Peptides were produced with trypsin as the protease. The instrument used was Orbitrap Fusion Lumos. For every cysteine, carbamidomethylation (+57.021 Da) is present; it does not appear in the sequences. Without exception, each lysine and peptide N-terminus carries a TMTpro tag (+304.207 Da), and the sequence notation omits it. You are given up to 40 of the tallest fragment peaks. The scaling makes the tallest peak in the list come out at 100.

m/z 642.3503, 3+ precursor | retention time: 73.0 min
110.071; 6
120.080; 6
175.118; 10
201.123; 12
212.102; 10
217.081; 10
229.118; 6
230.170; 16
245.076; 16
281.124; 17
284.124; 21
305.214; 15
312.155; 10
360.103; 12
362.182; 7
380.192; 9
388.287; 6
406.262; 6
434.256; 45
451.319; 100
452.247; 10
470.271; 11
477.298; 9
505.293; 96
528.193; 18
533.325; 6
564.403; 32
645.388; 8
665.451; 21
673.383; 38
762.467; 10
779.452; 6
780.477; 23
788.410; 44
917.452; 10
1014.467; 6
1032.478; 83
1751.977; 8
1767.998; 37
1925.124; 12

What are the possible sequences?
EAPADEDIDTLK [confident]

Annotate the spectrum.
{"201.123": "DI-CO internal", "217.081": "DT internal", "229.118": "DI internal", "245.076": "DE internal", "284.124": "PAD internal", "305.214": "whole tag", "360.103": "DED internal", "406.262": "a1", "434.256": "b1", "451.319": "y1", "477.298": "a2", "505.293": "b2", "528.193": "PADED internal", "564.403": "y2", "645.388": "a4", "665.451": "y3", "673.383": "b4", "762.467": "y4-H2O", "780.477": "y4", "788.410": "b5", "917.452": "b6", "1014.467": "b7-H2O", "1032.478": "b7"}

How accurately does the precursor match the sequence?
The error is +0.2 ppm, given a calculated m/z of 642.3502.

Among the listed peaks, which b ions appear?
b1, b2, b4, b5, b6 and b7.

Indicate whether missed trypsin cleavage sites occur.
It has none.